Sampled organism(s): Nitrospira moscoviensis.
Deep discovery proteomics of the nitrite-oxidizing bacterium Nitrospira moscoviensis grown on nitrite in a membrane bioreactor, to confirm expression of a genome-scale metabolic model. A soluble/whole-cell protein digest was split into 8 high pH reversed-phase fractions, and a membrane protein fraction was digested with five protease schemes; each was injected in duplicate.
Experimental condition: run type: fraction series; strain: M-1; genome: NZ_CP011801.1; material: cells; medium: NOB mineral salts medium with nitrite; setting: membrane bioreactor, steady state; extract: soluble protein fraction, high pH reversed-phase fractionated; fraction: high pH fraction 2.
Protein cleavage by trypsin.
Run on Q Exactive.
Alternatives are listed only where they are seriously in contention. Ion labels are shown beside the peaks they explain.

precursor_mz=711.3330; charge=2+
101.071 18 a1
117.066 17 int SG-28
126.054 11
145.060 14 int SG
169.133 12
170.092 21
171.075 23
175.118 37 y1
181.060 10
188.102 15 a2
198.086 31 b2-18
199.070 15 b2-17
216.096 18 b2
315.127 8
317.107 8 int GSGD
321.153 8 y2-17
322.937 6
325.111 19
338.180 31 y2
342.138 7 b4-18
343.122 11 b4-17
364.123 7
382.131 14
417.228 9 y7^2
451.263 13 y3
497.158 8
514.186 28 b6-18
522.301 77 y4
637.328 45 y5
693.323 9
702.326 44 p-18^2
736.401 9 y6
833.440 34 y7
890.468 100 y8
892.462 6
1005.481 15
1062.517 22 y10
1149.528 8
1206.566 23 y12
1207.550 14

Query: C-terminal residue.
Arginine (R).

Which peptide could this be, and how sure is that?
QSGSGDGPVDAIYR, probability 0.99